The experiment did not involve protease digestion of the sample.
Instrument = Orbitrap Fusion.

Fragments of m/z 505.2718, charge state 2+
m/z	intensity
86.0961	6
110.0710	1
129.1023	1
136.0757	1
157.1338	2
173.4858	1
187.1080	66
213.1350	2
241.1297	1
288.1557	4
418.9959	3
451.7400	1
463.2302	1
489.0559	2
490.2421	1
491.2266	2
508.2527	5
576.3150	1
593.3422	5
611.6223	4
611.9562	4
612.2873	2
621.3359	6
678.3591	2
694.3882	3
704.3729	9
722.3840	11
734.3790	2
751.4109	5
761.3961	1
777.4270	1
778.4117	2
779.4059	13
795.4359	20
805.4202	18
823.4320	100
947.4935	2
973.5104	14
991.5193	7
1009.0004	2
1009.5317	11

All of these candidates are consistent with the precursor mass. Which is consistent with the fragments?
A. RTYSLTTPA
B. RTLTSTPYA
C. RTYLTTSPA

Select A (RTYSLTTPA).

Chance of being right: 98%
Interpreted peaks:
mz,ion
86.0961,imm. L/I
136.0757,imm. Y
187.1080,y(2)+
241.1297,b(2)-NH3+
288.1557,y(3)+
451.7400,b(8)-H2O++
490.2421,b(4)-H2O+
491.2266,b(4)-NH3+
508.2527,b(4)+
593.3422,a(5)+
621.3359,b(5)+
694.3882,a(6)+
704.3729,b(6)-H2O+
722.3840,b(6)+
734.3790,y(7)-H2O+
795.4359,a(7)+
805.4202,b(7)-H2O+
823.4320,b(7)+
1009.5317,precursor+